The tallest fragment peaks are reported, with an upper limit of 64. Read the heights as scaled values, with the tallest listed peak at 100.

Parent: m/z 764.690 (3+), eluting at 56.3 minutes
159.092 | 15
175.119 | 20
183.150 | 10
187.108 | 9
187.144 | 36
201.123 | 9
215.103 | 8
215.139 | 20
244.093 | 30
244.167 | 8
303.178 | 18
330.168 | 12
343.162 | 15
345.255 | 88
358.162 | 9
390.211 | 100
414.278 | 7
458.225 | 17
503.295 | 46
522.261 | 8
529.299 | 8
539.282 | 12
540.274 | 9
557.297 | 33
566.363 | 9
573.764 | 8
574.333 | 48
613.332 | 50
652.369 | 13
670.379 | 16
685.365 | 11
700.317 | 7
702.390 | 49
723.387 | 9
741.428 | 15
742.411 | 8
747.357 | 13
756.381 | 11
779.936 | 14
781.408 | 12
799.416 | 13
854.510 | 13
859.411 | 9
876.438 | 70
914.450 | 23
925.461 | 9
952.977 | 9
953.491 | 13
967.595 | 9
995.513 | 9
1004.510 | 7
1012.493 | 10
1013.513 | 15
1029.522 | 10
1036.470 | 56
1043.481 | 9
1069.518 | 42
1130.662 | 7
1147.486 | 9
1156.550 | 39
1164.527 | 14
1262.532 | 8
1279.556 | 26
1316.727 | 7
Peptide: TLDQVLEDVDQC[Carbamidomethyl]C[Propionamide]QALSQR, probability 90%
Modified residues: carbamidomethylation on C12 and propionamide on C13
Molecular formula: C92H154N28O36S2
Intensity explained: 64%
Protein's organism: Homo sapiens
Measured neutral mass: 2291.048 Da
Stretches of unproven order: T1-L2
Fragment annotation: 390.211 -> y3, 876.438 -> y7, 1036.470 -> y8, 702.390 -> y6, 574.333 -> y5, 503.295 -> y4, 187.144 -> a2, 557.297 -> b5, 244.093 -> int. DQ, 1279.556 -> y10, 914.450 -> b8, 215.139 -> b2, 175.119 -> y1, 303.178 -> y2, 458.225 -> b4, 670.379 -> b6, 1013.513 -> b9, 343.162 -> int. DQV, 1164.527 -> y9, 799.416 -> b7, 652.369 -> b6-H2O, 330.168 -> b3, 539.282 -> b5-H2O, 781.408 -> b7-H2O, 685.365 -> y6-NH3, 187.108 -> int. DV-CO, 540.274 -> b5-NH3, 859.411 -> y7-NH3, 358.162 -> int. LED, 201.123 -> int. LS, 995.513 -> b9-H2O, 529.299 -> a5, 215.103 -> int. DV, 1262.532 -> y10-NH3, 573.764 -> y9-H2O^2+

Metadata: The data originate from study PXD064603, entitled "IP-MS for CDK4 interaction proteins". The sample was obtained from Homo sapiens. Experimental condition: strain: HEK-293T; material: cells; genotype: Flag empty vector; treatment: anti-Flag immunoprecipitation; time: 48 h after transfection; extract: Flag M2-agarose pull-down, SDS-PAGE. Protein cleavage by trypsin. Acquisition: HCD on Orbitrap Fusion Lumos.